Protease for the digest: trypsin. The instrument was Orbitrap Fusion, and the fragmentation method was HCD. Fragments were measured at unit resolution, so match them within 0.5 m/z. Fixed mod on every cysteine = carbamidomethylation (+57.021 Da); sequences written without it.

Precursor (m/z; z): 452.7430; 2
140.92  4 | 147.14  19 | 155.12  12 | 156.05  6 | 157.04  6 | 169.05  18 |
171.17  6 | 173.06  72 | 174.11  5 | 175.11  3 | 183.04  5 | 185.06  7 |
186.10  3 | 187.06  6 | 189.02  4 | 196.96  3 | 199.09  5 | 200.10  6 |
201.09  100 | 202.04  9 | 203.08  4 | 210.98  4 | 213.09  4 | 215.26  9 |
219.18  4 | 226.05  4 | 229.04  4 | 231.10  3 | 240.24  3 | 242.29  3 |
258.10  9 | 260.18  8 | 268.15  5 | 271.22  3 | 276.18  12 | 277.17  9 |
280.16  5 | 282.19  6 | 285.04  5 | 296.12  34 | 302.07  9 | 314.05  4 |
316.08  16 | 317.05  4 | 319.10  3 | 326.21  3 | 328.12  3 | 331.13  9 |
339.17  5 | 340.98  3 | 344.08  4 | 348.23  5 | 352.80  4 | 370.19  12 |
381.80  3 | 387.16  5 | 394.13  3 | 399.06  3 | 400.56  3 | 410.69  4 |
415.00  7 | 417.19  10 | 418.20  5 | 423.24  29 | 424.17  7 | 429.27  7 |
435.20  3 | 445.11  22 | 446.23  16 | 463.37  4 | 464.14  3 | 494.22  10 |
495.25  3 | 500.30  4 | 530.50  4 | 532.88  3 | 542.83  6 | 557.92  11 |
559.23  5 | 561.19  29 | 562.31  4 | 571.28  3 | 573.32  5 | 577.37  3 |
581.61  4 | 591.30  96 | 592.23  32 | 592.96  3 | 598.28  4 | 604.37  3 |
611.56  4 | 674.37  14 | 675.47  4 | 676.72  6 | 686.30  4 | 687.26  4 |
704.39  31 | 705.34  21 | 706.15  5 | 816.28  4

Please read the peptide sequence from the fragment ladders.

Precursor record: m/z 452.7430 | charge 2+ | neutral mass 903.471 Da.

y ladder, read from the C-terminal end, beginning with water plus a proton (19.018):
y1 147.14: +128.12 = K/Q
y2 276.18: +129.04 = E
y3 423.24: +147.06 = F
y4 494.22: +70.98 = A
y5 591.30: +97.08 = P
y6 704.39: +113.09 = L/I
Interval from the last y ion to the full peptide (MH+): 200.09 = a gap, perhaps A + E, or L/I + S, or T + V

From these steps alone: [gap 200.09]LPAFE(K/Q). Mass does not tell L from I, so L stands for either.

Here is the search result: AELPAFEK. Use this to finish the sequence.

200.09: AE, 200.080 by calculation
Peptide mass: 903.470 Da (calculated).

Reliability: almost certain
Peak identities: 147.14 = y1; 173.06 = a2; 183.04 = b2-H2O; 201.09 = b2; 258.10 = y2-H2O; 276.18 = y2; 296.12 = b3-H2O or y5++; 417.19 = y7++; 423.24 = y3; 424.17 = y3 isotope; 494.22 = y4; 495.25 = y4 isotope; 573.32 = y5-H2O; 591.30 = y5; 592.23 = y5 isotope; 704.39 = y6